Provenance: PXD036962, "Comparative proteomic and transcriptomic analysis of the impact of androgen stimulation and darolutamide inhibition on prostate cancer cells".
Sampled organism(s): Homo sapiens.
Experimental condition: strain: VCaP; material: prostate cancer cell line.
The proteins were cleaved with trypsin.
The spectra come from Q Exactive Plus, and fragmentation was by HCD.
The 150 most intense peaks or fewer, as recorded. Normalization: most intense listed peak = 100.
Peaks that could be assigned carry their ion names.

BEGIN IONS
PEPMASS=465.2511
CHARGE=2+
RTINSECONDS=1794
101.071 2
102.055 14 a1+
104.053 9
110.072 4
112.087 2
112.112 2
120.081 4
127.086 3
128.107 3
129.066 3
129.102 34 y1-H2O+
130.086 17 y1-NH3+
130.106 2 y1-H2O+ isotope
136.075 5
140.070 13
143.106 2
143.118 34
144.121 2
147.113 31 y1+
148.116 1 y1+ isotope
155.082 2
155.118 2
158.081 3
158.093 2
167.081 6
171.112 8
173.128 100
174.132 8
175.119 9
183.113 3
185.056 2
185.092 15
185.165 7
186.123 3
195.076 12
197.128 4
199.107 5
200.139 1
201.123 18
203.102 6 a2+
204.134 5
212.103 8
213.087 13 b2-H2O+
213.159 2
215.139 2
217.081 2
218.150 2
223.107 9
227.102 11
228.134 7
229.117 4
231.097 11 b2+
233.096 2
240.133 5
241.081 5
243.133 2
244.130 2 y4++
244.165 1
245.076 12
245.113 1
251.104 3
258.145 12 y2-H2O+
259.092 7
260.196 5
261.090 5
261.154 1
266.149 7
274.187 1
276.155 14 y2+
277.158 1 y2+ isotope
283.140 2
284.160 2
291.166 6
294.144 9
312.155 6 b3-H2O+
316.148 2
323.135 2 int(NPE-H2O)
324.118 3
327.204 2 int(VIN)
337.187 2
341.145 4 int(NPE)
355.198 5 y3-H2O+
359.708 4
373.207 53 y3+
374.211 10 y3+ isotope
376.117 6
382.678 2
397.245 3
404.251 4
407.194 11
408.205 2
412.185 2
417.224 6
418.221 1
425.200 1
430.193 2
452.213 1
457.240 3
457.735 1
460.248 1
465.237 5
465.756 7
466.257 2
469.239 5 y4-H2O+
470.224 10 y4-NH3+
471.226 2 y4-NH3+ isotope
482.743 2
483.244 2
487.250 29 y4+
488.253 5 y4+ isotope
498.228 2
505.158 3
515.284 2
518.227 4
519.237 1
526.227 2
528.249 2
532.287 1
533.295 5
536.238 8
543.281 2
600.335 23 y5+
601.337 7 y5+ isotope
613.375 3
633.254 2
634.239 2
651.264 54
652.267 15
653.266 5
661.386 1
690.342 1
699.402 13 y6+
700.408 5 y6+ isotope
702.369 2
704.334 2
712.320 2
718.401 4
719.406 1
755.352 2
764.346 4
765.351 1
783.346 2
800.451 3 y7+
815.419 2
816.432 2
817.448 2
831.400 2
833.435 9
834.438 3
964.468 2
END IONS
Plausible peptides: {"ETVINPEK": "99%"}
Precursor mass error: +1.2 ppm | Backbone bonds with an ion: 7 of 7 | Protein: Tandem C2 domains nuclear protein (TC2N, Q8N9U0) | Neutral mass: 928.488 Da | Residues whose order the peaks leave open: none